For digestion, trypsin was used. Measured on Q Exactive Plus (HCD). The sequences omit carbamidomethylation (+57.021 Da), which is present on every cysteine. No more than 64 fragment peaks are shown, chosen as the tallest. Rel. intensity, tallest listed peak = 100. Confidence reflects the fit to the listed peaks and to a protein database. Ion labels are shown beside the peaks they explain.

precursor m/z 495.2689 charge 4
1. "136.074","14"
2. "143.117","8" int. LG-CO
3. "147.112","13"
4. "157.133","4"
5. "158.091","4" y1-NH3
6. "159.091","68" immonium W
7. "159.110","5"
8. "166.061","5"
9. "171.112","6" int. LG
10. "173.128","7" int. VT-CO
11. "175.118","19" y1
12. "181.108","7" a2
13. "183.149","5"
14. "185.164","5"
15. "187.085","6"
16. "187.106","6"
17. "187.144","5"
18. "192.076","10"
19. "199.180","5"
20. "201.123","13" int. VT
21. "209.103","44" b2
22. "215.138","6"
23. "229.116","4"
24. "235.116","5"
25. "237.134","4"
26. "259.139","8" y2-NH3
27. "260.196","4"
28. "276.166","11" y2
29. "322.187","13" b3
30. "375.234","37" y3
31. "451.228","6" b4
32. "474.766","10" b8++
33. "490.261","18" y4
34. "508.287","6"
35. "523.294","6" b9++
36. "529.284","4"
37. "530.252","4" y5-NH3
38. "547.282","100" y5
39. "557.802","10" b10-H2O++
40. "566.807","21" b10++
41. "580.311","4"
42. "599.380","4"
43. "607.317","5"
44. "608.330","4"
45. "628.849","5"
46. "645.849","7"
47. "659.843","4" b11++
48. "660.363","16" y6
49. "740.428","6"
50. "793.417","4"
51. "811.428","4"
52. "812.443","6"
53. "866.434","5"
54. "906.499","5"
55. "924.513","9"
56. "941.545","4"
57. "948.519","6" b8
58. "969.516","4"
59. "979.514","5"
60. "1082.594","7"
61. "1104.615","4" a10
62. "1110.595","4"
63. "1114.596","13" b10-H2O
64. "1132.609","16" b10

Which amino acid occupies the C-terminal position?
That is arginine (R).

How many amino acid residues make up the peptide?
It contains 17 residues.

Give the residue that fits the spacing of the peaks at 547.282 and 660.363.
The peaks are 113.081 apart, matching leucine or isoleucine (L/I) with residue mass 113.084.

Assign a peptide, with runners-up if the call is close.
AHLELLRDPSWLGDVTR, probability 99%

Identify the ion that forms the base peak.
That's y5 at m/z 547.282, in other words the last 5 residues (GDVTR), charge 1+.

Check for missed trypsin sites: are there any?
Missed after R7; count 1.